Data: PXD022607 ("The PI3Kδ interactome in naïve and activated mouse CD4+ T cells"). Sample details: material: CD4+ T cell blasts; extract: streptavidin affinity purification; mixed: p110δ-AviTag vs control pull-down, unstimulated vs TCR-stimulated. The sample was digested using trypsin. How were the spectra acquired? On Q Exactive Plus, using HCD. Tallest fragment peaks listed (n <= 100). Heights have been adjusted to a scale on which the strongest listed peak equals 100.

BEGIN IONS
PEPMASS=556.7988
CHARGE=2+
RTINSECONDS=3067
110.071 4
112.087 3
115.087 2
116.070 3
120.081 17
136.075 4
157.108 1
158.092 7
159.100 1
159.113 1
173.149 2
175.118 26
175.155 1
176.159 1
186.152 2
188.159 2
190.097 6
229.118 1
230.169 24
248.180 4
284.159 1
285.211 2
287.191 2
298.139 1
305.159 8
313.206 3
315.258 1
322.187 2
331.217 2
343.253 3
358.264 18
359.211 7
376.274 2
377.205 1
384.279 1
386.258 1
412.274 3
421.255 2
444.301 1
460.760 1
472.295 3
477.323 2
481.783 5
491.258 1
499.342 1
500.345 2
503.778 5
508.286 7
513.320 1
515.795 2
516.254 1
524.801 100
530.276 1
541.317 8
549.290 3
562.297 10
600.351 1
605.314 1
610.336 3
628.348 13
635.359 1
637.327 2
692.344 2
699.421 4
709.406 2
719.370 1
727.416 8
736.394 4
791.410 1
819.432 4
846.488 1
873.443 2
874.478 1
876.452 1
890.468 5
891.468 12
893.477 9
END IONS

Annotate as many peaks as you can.
y(1) 175.118
y(2) 322.187
y(3) 421.255
y(4) 508.286
y(5) 637.327
y(6) 736.394
b(1) 377.205
b(3) 605.314
b(4) 692.344
b(5) 791.410
y(1)-H2O 157.108
y(1)-NH3 158.092
y(2)-NH3 305.159
y(4)-NH3 491.258
y(6)-NH3 719.370
b(2)-CH4SO 412.274
b(3)-CH4SO 541.317
b(4)-CH4SO 628.348
b(5)-CH4SO 727.416
b(6)-CH4SO 874.478
p-CH4SO++ 524.801
imm R-NH3 112.087
imm F 120.081
whole tag 230.169

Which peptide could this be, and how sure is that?
[TMT6plex]-M[Oxidation]VESVFR
Reliability: very high

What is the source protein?
RAS guanyl-releasing protein 2 (Rasgrp2, Q9QUG9), residues 430 to 436.

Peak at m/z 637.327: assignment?
The signal at m/z 637.327 corresponds to y(5), namely the last 5 residues (ESVFR), charge 1+.